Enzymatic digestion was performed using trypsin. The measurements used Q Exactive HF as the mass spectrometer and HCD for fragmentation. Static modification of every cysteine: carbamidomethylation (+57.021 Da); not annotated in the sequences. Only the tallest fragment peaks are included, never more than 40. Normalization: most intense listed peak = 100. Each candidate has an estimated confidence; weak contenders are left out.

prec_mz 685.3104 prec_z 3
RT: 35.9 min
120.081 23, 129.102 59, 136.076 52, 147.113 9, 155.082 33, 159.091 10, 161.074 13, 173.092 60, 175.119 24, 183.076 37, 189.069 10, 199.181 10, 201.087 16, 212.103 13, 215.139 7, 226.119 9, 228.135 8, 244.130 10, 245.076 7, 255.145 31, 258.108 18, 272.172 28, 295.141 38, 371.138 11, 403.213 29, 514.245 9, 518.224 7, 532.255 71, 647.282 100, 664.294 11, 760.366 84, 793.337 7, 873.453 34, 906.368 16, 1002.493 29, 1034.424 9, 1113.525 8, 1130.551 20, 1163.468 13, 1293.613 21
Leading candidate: EAGMEDKYQELLDEMPR
Probability correct: 0.99
Modified residues: none | Monoisotopic mass: 2052.9132 Da | Share of listed intensity explained: 76% | Cleavages seen: 12 of 16 | Measured neutral mass: 2052.909 Da | Residues whose order the peaks leave open: E1-A2, M4-K7
Annotated peaks:
120.081 23 = ?, 129.102 59 = ?, 136.076 52 = Y immonium, 147.113 9 = ?, 155.082 33 = ?, 159.091 10 = ?, 161.074 13 = internal-GM-CO, 173.092 60 = a2, 175.119 24 = y1, 183.076 37 = b2-H2O, 189.069 10 = internal-GM, 199.181 10 = ?, 201.087 16 = b2, 212.103 13 = ?, 215.139 7 = ?, 226.119 9 = ?, 228.135 8 = ?, 244.130 10 = internal-DK, 245.076 7 = internal-ED, 255.145 31 = y2-NH3, 258.108 18 = b3, 272.172 28 = y2, 295.141 38 = ?, 371.138 11 = b4-H2O, 403.213 29 = y3, 514.245 9 = y4-H2O, 518.224 7 = ?, 532.255 71 = y4, 647.282 100 = y5, 664.294 11 = ?, 760.366 84 = y6, 793.337 7 = ?, 873.453 34 = y7, 906.368 16 = b8-H2O, 1002.493 29 = y8, 1034.424 9 = b9-H2O, 1113.525 8 = y9-NH3, 1130.551 20 = y9, 1163.468 13 = b10-H2O, 1293.613 21 = y10